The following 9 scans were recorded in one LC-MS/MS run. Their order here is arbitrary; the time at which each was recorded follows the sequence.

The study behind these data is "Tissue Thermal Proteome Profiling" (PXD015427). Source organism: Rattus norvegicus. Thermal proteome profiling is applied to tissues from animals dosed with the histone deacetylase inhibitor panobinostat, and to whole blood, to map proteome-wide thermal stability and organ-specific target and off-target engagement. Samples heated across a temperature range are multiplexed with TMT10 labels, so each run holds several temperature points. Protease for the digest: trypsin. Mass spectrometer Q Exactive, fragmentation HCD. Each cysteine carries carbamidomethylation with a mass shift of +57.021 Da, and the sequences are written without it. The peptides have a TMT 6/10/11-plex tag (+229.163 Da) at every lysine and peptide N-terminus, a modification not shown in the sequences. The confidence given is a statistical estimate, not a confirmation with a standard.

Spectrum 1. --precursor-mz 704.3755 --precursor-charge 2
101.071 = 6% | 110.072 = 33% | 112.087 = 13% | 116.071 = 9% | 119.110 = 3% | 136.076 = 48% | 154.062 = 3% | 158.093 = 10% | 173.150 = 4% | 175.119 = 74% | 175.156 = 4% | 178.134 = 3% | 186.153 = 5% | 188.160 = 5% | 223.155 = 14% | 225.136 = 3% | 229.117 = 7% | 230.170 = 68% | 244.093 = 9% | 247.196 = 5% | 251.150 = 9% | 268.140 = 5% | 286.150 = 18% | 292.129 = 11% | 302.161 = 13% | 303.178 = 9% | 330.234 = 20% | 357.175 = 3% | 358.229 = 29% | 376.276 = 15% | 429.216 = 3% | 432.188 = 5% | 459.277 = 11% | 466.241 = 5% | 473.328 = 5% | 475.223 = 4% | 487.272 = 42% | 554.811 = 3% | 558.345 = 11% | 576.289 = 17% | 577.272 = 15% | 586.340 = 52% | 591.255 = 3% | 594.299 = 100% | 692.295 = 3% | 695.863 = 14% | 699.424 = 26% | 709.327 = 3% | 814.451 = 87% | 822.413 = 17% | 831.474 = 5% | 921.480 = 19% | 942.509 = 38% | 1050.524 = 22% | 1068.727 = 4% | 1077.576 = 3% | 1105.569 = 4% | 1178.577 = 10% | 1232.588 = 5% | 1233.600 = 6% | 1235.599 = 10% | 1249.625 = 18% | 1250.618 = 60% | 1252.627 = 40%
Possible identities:
1) QEVLDQYQR | confident, 99%
Assigned peaks:
immonium Q: 101.07
immonium R-NH3: 112.09
immonium Y: 136.08
y1-NH3: 158.09
y1: 175.12
int EV: 229.12
cleaved tag: 230.17
int DQ: 244.09
y2-NH3: 286.15
int QY: 292.13
y2: 303.18
a1: 330.23
int LDQ: 357.18
b1: 358.23
a2: 459.28
y3: 466.24
b2: 487.27
a3: 558.35
y4-H2O: 576.29
y4-NH3: 577.27
b3: 586.34
y4: 594.30
y5-NH3: 692.30
precursor-NH3 2+: 695.86
b4: 699.42
y5: 709.33
b5: 814.45
y6: 822.41
y7: 921.48
b6: 942.51
y8: 1050.52
a7: 1077.58
b7: 1105.57
Eluted at 31.1 min

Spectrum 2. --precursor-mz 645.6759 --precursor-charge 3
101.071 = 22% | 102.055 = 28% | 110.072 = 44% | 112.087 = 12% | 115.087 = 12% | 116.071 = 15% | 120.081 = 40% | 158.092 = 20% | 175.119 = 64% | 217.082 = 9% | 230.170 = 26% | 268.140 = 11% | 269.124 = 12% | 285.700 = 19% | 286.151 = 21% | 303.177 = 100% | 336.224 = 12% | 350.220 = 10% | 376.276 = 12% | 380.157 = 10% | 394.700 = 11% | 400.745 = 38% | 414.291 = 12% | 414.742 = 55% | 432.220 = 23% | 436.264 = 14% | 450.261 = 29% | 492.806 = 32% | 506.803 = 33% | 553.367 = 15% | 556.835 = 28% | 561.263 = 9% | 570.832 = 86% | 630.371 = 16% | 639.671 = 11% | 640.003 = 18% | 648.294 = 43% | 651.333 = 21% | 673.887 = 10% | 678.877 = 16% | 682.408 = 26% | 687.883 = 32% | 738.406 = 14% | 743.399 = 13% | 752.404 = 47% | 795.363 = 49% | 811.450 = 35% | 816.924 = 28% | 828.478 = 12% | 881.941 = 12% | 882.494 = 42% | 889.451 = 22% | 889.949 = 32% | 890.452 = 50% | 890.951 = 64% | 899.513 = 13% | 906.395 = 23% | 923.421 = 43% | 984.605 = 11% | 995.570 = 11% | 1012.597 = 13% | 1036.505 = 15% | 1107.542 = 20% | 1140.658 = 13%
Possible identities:
1) ALREEAIQFSEEQR | confident, 99%
Assigned peaks:
immonium Q: 101.07
immonium E: 102.06
immonium R-NH3: 112.09
immonium F: 120.08
y1-NH3: 158.09
y1: 175.12
int SE: 217.08
cleaved tag: 230.17
b3 2+: 285.70
y2-NH3: 286.15
y2: 303.18
b4 2+: 350.22
b2: 414.29
b5 2+: 414.74
y3: 432.22
b6 2+: 450.26
b7 2+: 506.80
b3-NH3: 553.37
y4: 561.26
b8 2+: 570.83
precursor-H2O 3+: 639.67
precursor-NH3 3+: 640.00
y5: 648.29
b10-H2O 2+: 678.88
b4-NH3: 682.41
b10 2+: 687.88
b11-H2O 2+: 743.40
b11 2+: 752.40
y6: 795.36
b5-NH3: 811.45
b12 2+: 816.92
b5: 828.48
b6-NH3: 882.49
b6: 899.51
y7-NH3: 906.40
y7: 923.42
a7: 984.61
b7-NH3: 995.57
b7: 1012.60
y8: 1036.51
y9: 1107.54
b8: 1140.66
Eluted at 38.9 min

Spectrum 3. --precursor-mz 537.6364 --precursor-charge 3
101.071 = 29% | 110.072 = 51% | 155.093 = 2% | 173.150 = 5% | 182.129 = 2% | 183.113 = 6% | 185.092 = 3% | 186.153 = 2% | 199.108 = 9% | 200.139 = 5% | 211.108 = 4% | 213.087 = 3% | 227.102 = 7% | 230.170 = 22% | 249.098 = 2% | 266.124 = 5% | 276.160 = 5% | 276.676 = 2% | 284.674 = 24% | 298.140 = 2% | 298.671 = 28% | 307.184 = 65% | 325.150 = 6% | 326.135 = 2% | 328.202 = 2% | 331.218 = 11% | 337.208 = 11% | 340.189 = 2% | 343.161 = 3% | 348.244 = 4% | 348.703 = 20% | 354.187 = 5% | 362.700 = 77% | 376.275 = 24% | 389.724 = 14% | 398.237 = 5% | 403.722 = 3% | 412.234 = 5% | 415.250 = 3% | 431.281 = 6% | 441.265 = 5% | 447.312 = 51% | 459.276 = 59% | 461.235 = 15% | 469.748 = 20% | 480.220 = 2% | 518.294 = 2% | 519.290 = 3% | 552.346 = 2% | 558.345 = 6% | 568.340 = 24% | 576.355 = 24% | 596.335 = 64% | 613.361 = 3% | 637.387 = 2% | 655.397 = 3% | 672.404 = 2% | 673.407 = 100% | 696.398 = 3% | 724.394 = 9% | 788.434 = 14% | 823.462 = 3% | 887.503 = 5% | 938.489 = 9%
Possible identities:
1) TQHQVDPEAK | confident, 99%
Assigned peaks:
immonium Q: 101.07
immonium H: 110.07
int DP-CO: 185.09
int PE-CO: 199.11
int DP: 213.09
int PE: 227.10
cleaved tag: 230.17
int QH: 266.12
int PEA: 298.14
b3 2+: 298.67
y4-H2O 2+: 328.20
b1: 331.22
y4 2+: 337.21
int QVD: 343.16
b4-NH3 2+: 354.19
b4 2+: 362.70
y1: 376.28
b5-NH3 2+: 403.72
b5 2+: 412.23
a2: 431.28
b2-H2O: 441.27
y2: 447.31
b2: 459.28
b6-NH3 2+: 461.24
b6 2+: 469.75
int HQVD: 480.22
y3-H2O: 558.35
a3: 568.34
y3: 576.36
b3: 596.34
y4-H2O: 655.40
y4: 673.41
a4: 696.40
b4: 724.39
y5: 788.43
b5: 823.46
y6: 887.50
b6: 938.49
Eluted at 20.3 min

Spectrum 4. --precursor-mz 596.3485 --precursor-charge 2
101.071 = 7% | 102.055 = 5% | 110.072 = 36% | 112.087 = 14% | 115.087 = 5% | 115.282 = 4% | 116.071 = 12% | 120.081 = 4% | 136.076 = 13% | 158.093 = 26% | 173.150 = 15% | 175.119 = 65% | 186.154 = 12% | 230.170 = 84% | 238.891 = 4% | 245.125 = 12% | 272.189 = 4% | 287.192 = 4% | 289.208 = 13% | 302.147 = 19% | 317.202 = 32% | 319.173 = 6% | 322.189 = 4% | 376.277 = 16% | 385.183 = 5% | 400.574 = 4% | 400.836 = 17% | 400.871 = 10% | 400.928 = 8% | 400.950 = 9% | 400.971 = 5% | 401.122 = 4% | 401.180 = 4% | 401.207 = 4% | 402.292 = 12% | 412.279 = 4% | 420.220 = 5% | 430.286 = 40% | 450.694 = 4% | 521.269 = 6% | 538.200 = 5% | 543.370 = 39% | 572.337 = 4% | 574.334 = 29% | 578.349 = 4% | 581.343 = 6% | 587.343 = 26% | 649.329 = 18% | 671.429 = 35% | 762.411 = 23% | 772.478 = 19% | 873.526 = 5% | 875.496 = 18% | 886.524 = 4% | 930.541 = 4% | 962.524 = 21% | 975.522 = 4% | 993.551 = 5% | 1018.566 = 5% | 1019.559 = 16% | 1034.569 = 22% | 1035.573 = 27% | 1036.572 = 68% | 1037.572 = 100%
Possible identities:
1) SLLQTTGSR | confident, 99%
Assigned peaks:
immonium Q: 101.07
immonium R-NH3: 112.09
y1-NH3: 158.09
y1: 175.12
cleaved tag: 230.17
y2-NH3: 245.13
a1: 289.21
y3-NH3: 302.15
b1: 317.20
y3: 319.17
a2: 402.29
b2-H2O: 412.28
y4: 420.22
b2: 430.29
y5: 521.27
b3: 543.37
precursor-H2O 2+: 587.34
y6: 649.33
b4: 671.43
y7: 762.41
b5: 772.48
b6: 873.53
y8: 875.50
b7: 930.54
Eluted at 33.4 min

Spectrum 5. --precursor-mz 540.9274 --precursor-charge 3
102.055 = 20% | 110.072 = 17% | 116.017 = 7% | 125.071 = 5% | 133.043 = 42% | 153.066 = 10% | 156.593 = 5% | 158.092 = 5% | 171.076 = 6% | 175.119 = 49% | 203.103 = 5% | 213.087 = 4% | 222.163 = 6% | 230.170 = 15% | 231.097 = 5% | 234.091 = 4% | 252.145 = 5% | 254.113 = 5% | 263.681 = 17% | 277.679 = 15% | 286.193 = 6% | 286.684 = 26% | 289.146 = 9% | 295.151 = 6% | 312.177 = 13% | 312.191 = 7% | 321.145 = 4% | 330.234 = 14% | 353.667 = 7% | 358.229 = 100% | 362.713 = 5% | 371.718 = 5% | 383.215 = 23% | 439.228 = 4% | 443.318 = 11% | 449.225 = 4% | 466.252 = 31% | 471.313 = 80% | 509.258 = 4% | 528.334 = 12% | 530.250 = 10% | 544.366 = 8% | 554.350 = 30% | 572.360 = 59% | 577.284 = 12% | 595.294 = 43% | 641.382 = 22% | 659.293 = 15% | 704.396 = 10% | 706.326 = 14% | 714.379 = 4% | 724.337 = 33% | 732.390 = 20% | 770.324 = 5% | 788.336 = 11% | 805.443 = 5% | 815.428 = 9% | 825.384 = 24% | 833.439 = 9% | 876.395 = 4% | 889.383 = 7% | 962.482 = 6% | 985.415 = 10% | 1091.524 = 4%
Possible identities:
1) QLTCTEEM(ox)AHR | confident, 99%
Assigned peaks:
immonium E: 102.06
immonium H: 110.07
immonium C(cam): 133.04
y2 2+: 156.59
y1-NH3: 158.09
y1: 175.12
int TE-CO: 203.10
int TE-H2O: 213.09
cleaved tag: 230.17
int TE: 231.10
y2-NH3: 295.15
y2: 312.18
y5-H2O 2+: 321.15
a1: 330.23
b1: 358.23
y3: 383.22
a2: 443.32
y4-CH4SO: 466.25
b2: 471.31
y4: 530.25
a3: 544.37
b3-H2O: 554.35
b3: 572.36
y5-CH4SO: 595.29
y5: 659.29
a4: 704.40
b4-H2O: 714.38
y6-CH4SO: 724.34
b4: 732.39
y6-H2O: 770.32
y6: 788.34
a5: 805.44
b5-H2O: 815.43
y7-CH4SO: 825.38
b5: 833.44
y7: 889.38
b6: 962.48
y8-CH4SO: 985.42
b7: 1091.52
Eluted at 19.4 min

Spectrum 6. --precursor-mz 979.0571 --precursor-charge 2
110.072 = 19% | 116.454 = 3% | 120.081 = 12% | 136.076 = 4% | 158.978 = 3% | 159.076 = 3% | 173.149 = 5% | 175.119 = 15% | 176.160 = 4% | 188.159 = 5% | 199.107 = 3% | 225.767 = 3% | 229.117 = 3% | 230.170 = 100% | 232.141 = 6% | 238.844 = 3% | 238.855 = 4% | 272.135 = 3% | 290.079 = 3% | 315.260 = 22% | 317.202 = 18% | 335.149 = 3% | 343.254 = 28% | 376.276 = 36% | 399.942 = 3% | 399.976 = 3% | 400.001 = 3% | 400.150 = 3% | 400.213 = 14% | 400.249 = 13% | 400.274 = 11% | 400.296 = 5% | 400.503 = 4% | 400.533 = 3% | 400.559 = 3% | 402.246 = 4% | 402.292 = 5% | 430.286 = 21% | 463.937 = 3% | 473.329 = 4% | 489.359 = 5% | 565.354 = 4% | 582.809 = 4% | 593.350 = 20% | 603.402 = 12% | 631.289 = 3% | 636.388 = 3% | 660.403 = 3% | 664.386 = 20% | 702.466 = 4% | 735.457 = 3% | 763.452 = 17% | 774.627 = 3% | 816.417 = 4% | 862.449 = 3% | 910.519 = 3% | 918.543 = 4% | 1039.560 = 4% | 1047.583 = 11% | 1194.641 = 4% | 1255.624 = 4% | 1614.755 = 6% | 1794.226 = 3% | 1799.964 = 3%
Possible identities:
1) SIYAVFESEVNLK | confident, 99%
Assigned peaks:
immonium F: 120.08
immonium Y: 136.08
cleaved tag: 230.17
b1: 317.20
y1: 376.28
a2: 402.29
b2: 430.29
y2: 489.36
a3: 565.35
b3: 593.35
y3: 603.40
a4: 636.39
b4: 664.39
y4: 702.47
a5: 735.46
b5: 763.45
b6: 910.52
y6: 918.54
b7: 1039.56
y7: 1047.58
y8: 1194.64
b9: 1255.62
Eluted at 56.8 min

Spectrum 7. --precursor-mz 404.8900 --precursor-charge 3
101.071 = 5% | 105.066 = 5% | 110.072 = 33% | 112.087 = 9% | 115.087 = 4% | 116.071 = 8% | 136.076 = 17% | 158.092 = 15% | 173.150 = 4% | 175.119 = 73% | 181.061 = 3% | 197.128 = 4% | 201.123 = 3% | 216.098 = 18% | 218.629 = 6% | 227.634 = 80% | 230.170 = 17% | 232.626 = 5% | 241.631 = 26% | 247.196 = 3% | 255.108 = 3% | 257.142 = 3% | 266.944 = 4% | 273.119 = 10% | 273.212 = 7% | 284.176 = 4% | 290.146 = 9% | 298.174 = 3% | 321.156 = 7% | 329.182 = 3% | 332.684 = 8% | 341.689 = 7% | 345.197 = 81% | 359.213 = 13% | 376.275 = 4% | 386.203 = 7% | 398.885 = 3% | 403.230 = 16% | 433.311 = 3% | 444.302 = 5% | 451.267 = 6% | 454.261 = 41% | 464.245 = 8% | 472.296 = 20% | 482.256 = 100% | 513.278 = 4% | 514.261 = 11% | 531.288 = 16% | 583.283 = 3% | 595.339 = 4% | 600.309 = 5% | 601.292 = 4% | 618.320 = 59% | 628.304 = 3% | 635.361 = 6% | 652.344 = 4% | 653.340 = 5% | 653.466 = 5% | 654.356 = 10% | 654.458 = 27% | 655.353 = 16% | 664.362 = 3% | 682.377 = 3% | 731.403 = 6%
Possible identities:
1) DHLSQLDR | confident, 99%
Assigned peaks:
immonium Q: 101.07
immonium H: 110.07
immonium R-NH3: 112.09
y1-NH3: 158.09
y1: 175.12
int LS: 201.12
int SQ: 216.10
cleaved tag: 230.17
b2-H2O 2+: 232.63
b2 2+: 241.63
y4-H2O 2+: 257.14
y2-NH3: 273.12
y2: 290.15
b3 2+: 298.17
int LSQ: 329.18
b4-H2O 2+: 332.68
b4 2+: 341.69
b1: 345.20
y3-NH3: 386.20
precursor-H2O 3+: 398.89
y3: 403.23
a2: 454.26
b2-H2O: 464.25
b2: 482.26
y4-H2O: 513.28
y4-NH3: 514.26
y4: 531.29
b3: 595.34
y5-H2O: 600.31
y5-NH3: 601.29
y5: 618.32
b4-H2O: 664.36
b4: 682.38
y6: 731.40
Eluted at 23.7 min

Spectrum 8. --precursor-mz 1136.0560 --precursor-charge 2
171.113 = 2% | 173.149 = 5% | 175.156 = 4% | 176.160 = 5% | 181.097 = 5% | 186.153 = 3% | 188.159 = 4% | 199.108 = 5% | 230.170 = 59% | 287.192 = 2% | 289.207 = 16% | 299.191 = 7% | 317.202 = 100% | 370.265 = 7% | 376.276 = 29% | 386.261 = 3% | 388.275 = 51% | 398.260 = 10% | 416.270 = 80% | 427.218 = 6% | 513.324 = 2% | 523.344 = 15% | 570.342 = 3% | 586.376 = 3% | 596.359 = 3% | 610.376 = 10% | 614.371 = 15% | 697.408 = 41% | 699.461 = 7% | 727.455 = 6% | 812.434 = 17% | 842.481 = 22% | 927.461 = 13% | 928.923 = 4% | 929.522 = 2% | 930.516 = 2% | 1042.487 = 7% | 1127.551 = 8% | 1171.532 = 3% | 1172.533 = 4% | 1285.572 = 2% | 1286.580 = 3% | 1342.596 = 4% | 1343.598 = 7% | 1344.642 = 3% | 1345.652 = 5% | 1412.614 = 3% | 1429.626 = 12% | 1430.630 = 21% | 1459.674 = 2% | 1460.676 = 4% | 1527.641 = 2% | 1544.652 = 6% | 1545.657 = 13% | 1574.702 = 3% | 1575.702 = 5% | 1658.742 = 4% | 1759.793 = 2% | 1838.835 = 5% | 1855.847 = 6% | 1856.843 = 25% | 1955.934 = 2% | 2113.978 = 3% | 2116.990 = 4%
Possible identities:
1) SVPTIDSGNEDDDSSFK | confident, 99%
Assigned peaks:
int PT-CO: 171.11
int PT-H2O: 181.10
int PT: 199.11
cleaved tag: 230.17
a1: 289.21
b1: 317.20
y1: 376.28
a2: 388.28
b2-H2O: 398.26
b2: 416.27
int PTID: 427.22
b3: 513.32
y2: 523.34
a4: 586.38
b4-H2O: 596.36
y3: 610.38
b4: 614.37
y4: 697.41
a5: 699.46
b5: 727.46
y5: 812.43
b6: 842.48
y6: 927.46
b7: 929.52
y7: 1042.49
precursor-NH3 2+: 1127.55
y8: 1171.53
y8 M+1: 1172.53
y9: 1285.57
y9 M+1: 1286.58
y10: 1342.60
y10 M+1: 1343.60
b11: 1344.64
b11 M+1: 1345.65
y11: 1429.63
b12: 1459.67
b12 M+1: 1460.68
y12-NH3: 1527.64
y12: 1544.65
b13: 1574.70
b13 M+1: 1575.70
y15: 1855.85
Eluted at 41.6 min

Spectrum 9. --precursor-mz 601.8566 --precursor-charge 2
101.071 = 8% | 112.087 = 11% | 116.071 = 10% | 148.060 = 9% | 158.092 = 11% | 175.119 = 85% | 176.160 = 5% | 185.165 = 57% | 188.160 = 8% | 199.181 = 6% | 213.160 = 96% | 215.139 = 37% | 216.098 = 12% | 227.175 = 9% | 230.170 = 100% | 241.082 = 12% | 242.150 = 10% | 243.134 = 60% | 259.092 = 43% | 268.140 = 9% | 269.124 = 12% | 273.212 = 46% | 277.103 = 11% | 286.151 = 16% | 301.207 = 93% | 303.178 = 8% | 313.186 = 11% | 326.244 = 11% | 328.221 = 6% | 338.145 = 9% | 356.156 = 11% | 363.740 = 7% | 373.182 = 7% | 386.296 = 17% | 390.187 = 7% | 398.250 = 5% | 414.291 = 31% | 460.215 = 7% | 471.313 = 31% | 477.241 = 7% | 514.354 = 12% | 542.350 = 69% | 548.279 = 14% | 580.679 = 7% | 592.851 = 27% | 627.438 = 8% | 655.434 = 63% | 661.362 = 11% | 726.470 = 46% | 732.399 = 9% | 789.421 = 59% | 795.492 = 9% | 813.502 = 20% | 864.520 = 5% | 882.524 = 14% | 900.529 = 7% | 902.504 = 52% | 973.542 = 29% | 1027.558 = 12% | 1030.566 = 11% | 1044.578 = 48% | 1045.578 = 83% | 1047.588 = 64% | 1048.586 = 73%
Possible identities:
1) AIGALASSQR | confident, 99%
Assigned peaks:
immonium Q: 101.07
immonium R-NH3: 112.09
y1-NH3: 158.09
y1: 175.12
int SQ: 216.10
cleaved tag: 230.17
int IGA: 242.15
a1: 273.21
y2-NH3: 286.15
b1: 301.21
y2: 303.18
int GALA: 313.19
y3-NH3: 373.18
a2: 386.30
b2: 414.29
y4-NH3: 460.22
b3: 471.31
y4: 477.24
a4: 514.35
b4: 542.35
y5: 548.28
precursor-H2O 2+: 592.85
a5: 627.44
b5: 655.43
y6: 661.36
b6: 726.47
y7: 732.40
y8: 789.42
b7-H2O: 795.49
b7: 813.50
b8-H2O: 882.52
b8: 900.53
y9: 902.50
Eluted at 34.0 min